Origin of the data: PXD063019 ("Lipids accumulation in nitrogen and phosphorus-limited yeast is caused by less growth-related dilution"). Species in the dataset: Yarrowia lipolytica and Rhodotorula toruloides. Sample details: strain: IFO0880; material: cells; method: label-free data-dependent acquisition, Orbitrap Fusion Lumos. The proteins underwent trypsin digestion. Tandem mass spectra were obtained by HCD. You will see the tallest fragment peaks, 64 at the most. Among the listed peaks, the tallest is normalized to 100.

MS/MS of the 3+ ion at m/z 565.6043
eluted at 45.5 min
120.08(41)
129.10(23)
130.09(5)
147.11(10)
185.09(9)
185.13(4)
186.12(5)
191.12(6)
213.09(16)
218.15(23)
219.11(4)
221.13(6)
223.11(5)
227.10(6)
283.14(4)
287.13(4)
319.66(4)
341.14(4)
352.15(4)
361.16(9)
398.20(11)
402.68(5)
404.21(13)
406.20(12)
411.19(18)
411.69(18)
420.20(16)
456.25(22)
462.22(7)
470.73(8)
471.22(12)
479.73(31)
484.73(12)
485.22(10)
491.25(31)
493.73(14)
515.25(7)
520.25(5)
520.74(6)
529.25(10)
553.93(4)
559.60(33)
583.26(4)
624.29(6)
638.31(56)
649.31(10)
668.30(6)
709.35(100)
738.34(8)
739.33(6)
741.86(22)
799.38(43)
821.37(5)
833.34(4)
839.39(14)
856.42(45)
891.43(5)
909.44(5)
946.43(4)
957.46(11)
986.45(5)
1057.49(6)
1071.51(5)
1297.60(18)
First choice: PDGKPENTFAFSGEAK
Confidence in the match: confident, 99%
Formula: C75H111N19O26
Theoretical neutral mass: 1693.7948 Da
Error: -2.2 ppm
Explained intensity: 82%
Cleavages seen: 12 of 15
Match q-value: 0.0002
Peptide ends: one end was not made by the enzyme
Order not fixed by the main ion series: G3-K4, P5-E6, G13-E14
What each peak is: y1 (147.11), y2 (218.15), y4 (404.21), y5 (491.25), y6 (638.31), y6 2+ (319.66), y7 (709.35), y8 (856.42), y9 (957.46), y10 (1071.51), y12 (1297.60), y12 2+ (649.31), y14 2+ (741.86), y15 2+ (799.38), b2 (213.09), b4 (398.20), b6 (624.29), b7 (738.34), b8 (839.39), b8 2+ (420.20), b9 (986.45), b9 2+ (493.73), b10 (1057.49), b10 2+ (529.25), b14 2+ (739.33), y1-H2O (129.10), y1-NH3 (130.09), b7-NH3 2+ (361.16), b8-H2O (821.37), b8-H2O 2+ (411.19), b8-NH3 2+ (411.69), b9-H2O 2+ (484.73), b9-NH3 2+ (485.22), b10-H2O 2+ (520.25), b10-NH3 2+ (520.74), a2 (185.09), prec-H2O 3+ (559.60), GK internal (186.12), FA-CO internal (191.12), FA internal (219.11), PE internal (227.10), PEN internal (341.14), immonium F (120.08)